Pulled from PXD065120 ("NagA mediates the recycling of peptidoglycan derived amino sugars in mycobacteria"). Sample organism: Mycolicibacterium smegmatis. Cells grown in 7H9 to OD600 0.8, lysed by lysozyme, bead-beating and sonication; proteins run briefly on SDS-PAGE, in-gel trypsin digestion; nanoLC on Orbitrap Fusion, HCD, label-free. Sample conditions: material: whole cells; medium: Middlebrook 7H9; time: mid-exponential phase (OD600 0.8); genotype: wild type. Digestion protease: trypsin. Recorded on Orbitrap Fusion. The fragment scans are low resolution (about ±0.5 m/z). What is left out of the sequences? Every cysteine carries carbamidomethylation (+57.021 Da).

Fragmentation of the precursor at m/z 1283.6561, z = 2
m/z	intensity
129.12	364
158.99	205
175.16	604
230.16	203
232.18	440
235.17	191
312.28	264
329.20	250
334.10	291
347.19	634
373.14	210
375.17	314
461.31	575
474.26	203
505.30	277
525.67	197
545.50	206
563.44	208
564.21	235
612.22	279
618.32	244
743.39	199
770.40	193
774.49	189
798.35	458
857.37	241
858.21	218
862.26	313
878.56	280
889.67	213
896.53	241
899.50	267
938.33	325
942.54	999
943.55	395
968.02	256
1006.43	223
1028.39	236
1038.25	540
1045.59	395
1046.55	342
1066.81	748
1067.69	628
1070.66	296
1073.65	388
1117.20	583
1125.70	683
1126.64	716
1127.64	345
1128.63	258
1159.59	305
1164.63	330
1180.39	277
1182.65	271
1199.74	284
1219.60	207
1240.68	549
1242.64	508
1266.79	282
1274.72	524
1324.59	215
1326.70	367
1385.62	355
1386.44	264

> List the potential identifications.
1) AYVSAFGFKGPDQQKPAGVLSGGER: very high

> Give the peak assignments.
y1 = 175.16, b2 = 235.17, b3 = 334.10, b5-H2O = 474.26, y5 = 505.30, y6 = 618.32, y15(2+) = 770.40, y8 = 774.49, y16(2+) = 798.35, y10 = 942.54, y10 13C = 943.55, y20(2+) = 1038.25, y11 = 1070.66, y21(2+) = 1073.65, y22(2+) = 1117.20, b11 = 1125.70, b12 = 1240.68, parent-H2O(2+) = 1274.72, y13 = 1326.70